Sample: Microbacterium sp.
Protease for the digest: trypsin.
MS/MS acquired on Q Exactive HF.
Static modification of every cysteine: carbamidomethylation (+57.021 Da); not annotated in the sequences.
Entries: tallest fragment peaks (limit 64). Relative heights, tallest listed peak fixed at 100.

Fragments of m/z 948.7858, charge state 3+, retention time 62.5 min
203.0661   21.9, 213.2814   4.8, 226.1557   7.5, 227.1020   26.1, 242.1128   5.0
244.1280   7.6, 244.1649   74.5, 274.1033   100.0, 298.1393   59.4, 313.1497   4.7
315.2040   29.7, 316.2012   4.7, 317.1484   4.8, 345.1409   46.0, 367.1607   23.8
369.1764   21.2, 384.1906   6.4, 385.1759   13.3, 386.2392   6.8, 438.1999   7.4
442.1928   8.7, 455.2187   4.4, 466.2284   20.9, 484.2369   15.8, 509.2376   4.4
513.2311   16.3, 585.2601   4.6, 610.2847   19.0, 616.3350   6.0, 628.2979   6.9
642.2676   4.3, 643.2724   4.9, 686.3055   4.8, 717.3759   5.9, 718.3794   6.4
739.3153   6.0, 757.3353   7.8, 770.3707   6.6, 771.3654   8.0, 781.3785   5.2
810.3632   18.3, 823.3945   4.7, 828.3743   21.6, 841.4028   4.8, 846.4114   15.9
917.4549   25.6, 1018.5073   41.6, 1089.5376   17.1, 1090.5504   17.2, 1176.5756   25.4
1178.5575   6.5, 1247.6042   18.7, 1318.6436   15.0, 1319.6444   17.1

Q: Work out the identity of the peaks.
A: [(203.0661, "b2"), (226.1557, "y2-18"), (227.1020, "int(PE)"), (244.1280, "int(ATA)"), (244.1649, "y2"), (274.1033, "b3"), (298.1393, "int(APE)"), (315.2040, "y3"), (345.1409, "b4"), (369.1764, "int(AAPE)"), (386.2392, "y4"), (442.1928, "b5"), (484.2369, "int(PEASV)"), (616.3350, "y6"), (642.2676, "b7"), (717.3759, "y7"), (781.3785, "y17^2"), (810.3632, "b9-18"), (828.3743, "b9"), (846.4114, "y8"), (917.4549, "y9"), (1018.5073, "y10"), (1089.5376, "y11"), (1090.5504, "y11 13C"), (1176.5756, "y12"), (1247.6042, "y13"), (1318.6436, "y14"), (1319.6444, "y14 13C")]

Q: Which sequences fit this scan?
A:
- SDAAPEASVPAEASATAAASATAETTEAAPK (confident)